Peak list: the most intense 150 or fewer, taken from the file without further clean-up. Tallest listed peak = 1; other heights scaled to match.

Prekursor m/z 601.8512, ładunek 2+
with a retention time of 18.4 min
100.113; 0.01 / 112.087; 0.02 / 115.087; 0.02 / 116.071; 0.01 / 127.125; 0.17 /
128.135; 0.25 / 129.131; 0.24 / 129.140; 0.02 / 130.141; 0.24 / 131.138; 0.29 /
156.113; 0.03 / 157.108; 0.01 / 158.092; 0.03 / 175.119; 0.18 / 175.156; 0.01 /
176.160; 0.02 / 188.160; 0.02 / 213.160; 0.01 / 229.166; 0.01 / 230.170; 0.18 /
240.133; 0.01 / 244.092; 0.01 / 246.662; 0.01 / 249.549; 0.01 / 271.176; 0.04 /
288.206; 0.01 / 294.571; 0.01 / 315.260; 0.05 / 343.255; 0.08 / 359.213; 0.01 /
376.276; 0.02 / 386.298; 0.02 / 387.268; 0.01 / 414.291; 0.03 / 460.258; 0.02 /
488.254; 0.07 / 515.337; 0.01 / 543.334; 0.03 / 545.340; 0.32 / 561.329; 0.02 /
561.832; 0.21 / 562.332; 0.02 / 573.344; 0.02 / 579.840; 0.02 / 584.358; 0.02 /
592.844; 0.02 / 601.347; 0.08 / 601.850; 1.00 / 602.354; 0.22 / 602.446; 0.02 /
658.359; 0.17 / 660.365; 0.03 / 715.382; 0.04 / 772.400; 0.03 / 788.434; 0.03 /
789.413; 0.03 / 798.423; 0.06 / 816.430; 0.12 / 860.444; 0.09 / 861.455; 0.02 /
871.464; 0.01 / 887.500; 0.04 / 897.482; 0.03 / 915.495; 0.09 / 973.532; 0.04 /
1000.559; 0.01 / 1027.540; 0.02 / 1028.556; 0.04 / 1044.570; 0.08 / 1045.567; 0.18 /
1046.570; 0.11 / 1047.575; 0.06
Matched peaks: y(1) = 175.12 | y(2) = 288.21 | y(3) = 387.27 | y(5) = 545.34 | y(6) = 660.37 | y(7) = 789.41 | y(8) = 860.44 | b(1) = 343.26 | b(2) = 414.29 | b(3) = 543.33 | b(4) = 658.36 | b(5) = 715.38 | b(6) = 816.43 | b(7) = 915.50 | y(1)-H2O = 157.11 | y(1)-NH3 = 158.09 | y(2)-NH3 = 271.18 | b(6)-H2O = 798.42 | b(7)-H2O = 897.48 | a(1) = 315.26 | a(2) = 386.30 | a(3) = 515.34 | a(6) = 788.43 | a(7) = 887.50 | prec-H2O^2+ = 592.84 | prec^2+ = 601.85 | int VL = 213.16 | immonium R-NH3 = 112.09 | cleaved tag = 230.17 | tag reporter = 127.13 | tag reporter = 128.14 | tag reporter = 129.13 | tag reporter = 129.14 | tag reporter = 130.14 | tag reporter = 131.14 | prec^2+ isotope = 602.35 | y(8) isotope = 861.46
Candidate sequences:
#1 [+229.1629]-LAEDGTVLR, probability 0.99
Modified residues: a TMT 6/10/11-plex tag on the N-terminus | Chemical formula: C49[13C]4H92N13[15N]O17 | Precursor error: +0.8 ppm | Source protein: 5'-nucleotidase domain-containing protein 1 (NT5DC1, E1C3Z6) | Protein positions: 78-86 | Species: Gallus gallus

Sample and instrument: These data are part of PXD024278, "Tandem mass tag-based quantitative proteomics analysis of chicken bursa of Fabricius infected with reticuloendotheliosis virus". Organism of origin: Gallus gallus. Digestion was done with trypsin. These are HCD spectra acquired on Q Exactive Plus.